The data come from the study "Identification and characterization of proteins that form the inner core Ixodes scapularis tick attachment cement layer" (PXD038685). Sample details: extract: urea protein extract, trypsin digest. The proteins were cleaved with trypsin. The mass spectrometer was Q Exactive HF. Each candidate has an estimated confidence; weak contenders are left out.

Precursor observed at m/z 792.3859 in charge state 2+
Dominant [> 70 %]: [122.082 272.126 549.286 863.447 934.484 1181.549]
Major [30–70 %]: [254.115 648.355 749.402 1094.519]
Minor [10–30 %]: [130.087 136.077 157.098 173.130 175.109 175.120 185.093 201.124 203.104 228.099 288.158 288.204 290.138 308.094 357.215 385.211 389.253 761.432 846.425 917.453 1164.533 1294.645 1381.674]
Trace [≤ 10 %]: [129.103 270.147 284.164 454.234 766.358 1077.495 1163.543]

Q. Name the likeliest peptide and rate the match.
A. TTSLSC[Carbamidomethyl]ANTVC[Carbamidomethyl]TLR (confident)

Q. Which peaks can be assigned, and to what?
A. SL-CO internal = 173.130; a(2) = 175.109; y(1) = 175.120; b(2)-H2O = 185.093; SL internal = 201.124; b(2) = 203.104; SLS-H2O internal = 270.147; b(3)-H2O = 272.126; SLS internal = 288.158; y(2) = 288.204; b(3) = 290.138; b(4)-H2O = 385.211; y(3) = 389.253; y(4) = 549.286; y(5) = 648.355; y(6) = 749.402; y(7)-NH3 = 846.425; y(7) = 863.447; y(8)-NH3 = 917.453; y(8) = 934.484; y(9)-NH3 = 1077.495; y(9) = 1094.519; y(10)-H2O = 1163.543; y(10)-NH3 = 1164.533; y(10) = 1181.549; y(11) = 1294.645; y(12) = 1381.674

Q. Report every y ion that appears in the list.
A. y1, y2, y3, y4, y5, y6, y7, y8, y9, y10, y11 and y12.

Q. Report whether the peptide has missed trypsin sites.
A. None were missed.

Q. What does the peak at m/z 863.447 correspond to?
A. The ion observed at m/z 863.447 is y(7). It represents the last 7 residues (NTVCTLR), charge 1+.